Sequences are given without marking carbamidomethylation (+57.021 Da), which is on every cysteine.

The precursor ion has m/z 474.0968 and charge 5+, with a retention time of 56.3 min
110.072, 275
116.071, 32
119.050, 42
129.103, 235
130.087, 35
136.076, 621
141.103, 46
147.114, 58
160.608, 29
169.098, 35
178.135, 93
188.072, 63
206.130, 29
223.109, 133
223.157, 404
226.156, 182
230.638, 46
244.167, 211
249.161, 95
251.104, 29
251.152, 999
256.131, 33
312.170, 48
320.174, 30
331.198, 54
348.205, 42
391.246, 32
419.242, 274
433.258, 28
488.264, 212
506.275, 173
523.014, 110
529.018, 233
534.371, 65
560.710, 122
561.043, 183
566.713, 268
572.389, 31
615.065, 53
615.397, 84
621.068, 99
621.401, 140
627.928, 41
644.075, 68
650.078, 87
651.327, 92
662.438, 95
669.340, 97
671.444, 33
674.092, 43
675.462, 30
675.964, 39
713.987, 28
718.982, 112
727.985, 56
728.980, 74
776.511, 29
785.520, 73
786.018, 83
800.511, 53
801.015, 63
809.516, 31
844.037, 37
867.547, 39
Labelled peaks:
- imm(H), 110.072
- y_1-H2O, 129.103
- y_1-NH3, 130.087
- imm(Y), 136.076
- int(PA-CO), 141.103
- y_1, 147.114
- int(PA), 169.098
- int(SY-CO), 223.109
- a_2, 223.157
- y_2-H2O, 226.156
- y_2, 244.167
- int(SY), 251.104
- b_2, 251.152
- int(PAS), 256.131
- int(YR), 320.174
- y_3, 331.198
- b_3, 348.205
- a_4, 391.246
- b_4, 419.242
- int(LYR), 433.258
- b_5-H2O, 488.264
- b_5, 506.275
- y_13^3, 529.018
- y_9^2, 534.371
- y_14^3, 566.713
- y_15^3, 621.068
- y_15^3 iso1, 621.401
- y_16^3, 650.078
- b_6-H2O, 651.327
- b_6, 669.340
Putative IDs: {"HLPASYLYRVVLLRLKLSPK": "near certain, 99%"}
Error: +4.8 ppm
Cleavages seen: 10 of 19
Order not shown by the fragments: H1-L2, Y8-V11, L12-L17

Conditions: Source species: Homo sapiens. The proteins underwent trypsin digestion. Fragmentation = HCD.